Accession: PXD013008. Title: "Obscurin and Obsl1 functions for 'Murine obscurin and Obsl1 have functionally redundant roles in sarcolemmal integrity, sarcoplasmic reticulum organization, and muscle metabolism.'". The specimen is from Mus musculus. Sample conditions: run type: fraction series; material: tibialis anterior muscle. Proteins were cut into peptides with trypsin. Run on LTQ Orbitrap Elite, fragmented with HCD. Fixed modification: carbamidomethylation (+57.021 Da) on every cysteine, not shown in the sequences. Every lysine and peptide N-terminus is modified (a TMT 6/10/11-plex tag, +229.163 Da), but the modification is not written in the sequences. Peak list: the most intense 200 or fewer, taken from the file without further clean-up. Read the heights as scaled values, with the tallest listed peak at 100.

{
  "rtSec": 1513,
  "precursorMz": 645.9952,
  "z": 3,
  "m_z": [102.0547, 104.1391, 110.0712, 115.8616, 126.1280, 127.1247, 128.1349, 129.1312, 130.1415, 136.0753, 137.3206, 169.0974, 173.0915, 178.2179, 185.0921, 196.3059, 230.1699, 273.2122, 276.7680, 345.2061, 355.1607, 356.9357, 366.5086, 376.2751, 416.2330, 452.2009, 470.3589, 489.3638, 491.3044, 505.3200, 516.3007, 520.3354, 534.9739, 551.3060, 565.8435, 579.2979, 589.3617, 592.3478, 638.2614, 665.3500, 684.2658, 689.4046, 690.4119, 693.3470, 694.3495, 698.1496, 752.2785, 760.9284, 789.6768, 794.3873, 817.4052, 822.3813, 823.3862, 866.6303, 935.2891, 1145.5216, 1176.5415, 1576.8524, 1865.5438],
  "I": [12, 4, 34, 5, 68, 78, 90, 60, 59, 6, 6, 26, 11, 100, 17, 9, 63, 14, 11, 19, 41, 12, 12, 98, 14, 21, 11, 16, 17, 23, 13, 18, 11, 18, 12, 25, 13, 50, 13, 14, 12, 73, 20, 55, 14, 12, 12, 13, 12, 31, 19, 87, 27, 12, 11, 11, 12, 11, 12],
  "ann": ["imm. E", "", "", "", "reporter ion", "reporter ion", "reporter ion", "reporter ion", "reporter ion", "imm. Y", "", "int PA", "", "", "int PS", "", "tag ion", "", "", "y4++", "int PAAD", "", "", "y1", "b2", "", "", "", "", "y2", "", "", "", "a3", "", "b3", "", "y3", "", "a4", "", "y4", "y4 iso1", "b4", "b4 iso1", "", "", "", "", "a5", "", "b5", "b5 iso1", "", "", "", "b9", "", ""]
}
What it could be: {"EGYNEPAADAPSEK": "high, 99%"}
Formula: C78[13C]8H132N18[15N]2O30 | Share of listed intensity explained: 69% | From protein: E3 ubiquitin-protein ligase UBR3 (Ubr3, Q5U430) | Neutral mass: 1934.964 Da | Order not fixed by the main ion series: E1-G2, P6-D9